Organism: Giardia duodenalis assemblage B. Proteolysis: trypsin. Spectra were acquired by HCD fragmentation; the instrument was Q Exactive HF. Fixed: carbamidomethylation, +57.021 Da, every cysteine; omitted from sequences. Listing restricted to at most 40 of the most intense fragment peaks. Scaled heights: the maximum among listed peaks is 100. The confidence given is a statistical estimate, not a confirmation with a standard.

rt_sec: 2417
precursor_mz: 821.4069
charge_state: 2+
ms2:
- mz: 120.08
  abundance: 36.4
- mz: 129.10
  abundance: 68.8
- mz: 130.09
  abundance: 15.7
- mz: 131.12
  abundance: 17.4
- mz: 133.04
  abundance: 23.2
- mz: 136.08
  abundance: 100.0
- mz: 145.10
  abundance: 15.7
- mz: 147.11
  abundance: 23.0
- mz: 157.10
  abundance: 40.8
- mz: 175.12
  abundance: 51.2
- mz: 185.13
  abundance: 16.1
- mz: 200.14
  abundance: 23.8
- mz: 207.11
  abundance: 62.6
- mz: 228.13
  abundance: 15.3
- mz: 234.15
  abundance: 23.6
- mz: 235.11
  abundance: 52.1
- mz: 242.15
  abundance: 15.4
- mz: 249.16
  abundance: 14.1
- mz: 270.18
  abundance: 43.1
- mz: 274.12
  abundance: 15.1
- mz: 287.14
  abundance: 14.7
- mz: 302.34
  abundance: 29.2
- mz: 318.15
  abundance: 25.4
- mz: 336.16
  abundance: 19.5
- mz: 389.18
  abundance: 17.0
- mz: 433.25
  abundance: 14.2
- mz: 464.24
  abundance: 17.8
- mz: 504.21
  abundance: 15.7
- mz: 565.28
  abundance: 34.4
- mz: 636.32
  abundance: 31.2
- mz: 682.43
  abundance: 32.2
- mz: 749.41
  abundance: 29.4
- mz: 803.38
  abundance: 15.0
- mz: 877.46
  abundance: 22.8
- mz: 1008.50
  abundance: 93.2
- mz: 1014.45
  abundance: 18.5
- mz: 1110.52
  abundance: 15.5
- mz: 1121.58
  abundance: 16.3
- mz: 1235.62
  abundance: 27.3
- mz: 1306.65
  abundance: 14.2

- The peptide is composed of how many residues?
  Residues: 15.

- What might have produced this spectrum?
  AYTANIMQLATTESK
Estimated confidence: very likely

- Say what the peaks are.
  129.10: y1-H2O
130.09: y1-NH3
136.08: imm. Y
147.11: y1
185.13: LA internal
200.14: NI-CO internal
207.11: a2
228.13: NI internal
234.15: y2
235.11: b2
242.15: QL internal
287.14: TAN internal
318.15: b3-H2O
336.16: b3
389.18: b4-H2O
464.24: y4
504.21: b5-NH3
565.28: y5
636.32: y6
749.41: y7
877.46: y8
1008.50: y9
1121.58: y10
1235.62: y11
1306.65: y12

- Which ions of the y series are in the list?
  y1, y2, y4, y5, y6, y7, y8, y9, y10, y11 and y12.

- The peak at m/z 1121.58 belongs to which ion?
  For m/z 1121.58, the assignment is y10: the last 10 residues (IMQLATTESK), charge 1+.

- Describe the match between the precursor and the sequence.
  Error -5.3 ppm vs. calculated m/z 821.4113.

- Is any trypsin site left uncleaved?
  Zero.